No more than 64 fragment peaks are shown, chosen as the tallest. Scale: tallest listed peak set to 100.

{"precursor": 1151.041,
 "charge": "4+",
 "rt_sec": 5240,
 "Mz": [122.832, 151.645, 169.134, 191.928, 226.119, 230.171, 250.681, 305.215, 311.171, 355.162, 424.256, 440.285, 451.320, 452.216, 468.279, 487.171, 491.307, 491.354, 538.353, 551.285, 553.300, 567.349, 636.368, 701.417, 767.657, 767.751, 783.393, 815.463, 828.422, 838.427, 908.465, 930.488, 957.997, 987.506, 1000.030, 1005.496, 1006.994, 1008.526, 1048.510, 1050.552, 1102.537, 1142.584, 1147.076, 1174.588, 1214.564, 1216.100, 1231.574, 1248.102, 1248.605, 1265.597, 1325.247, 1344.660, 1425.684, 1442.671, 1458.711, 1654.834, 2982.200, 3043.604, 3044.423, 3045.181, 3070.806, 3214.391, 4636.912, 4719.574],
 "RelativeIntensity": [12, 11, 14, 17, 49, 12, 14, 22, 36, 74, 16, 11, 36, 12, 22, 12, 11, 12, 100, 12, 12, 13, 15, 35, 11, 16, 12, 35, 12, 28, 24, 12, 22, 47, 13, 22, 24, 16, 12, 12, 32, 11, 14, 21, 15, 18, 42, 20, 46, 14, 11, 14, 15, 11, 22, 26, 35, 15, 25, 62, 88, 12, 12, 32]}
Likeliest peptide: (+304.21)-YVS(+79.97)SDGTEK(+304.21)EEVTM(+15.99)QGM(+15.99)PQEPVNIEDGDNYSK(+304.21)
Confidence: fair, 70%
Runners-up: (+304.21)-YVSS(+79.97)DGTEK(+304.21)EEVTM(+15.99)QGM(+15.99)PQEPVNIEDGDNYSK(+304.21) - speculative, 25%
The doubt is over which residue is modified.
Fragment annotation for the first candidate: internal PQ 226.119 | intact tag 305.215 | internal PVN 311.171 | internal PQE 355.162 | internal PVNI 424.256 | a1 440.285 | y1 451.320 | internal PQEP 452.216 | b1 468.279 | y2 538.353 | internal PQEPV 551.285 | internal PVNIE 553.300 | b2 567.349 | b3-H3PO4 636.368 | y3 701.417 | y4 815.463 | b9 2+ 828.422 | b5-H3PO4 838.427 | b11-H3PO4 2+ 908.465 | y5 930.488 | b12-H3PO4 2+ 957.997 | y6 987.506 | b12 2+ 1006.994 | b13-H3PO4 2+ 1008.526 | b13-H2O 2+ 1048.510 | y7 1102.537 | b16-H3PO4 2+ 1174.588 | y8-NH3 1214.564 | y8 1231.574 | b17-H3PO4 2+ 1248.102 | b17-H3PO4 2+ 13C 1248.605 | y9 1344.660 | y10 1458.711 | y12 1654.834 | b21 3044.423

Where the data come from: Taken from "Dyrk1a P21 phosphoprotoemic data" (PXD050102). The sample comes from Mus musculus. For digestion, trypsin was used. MS2 spectra: HCD, acquired on Orbitrap Fusion.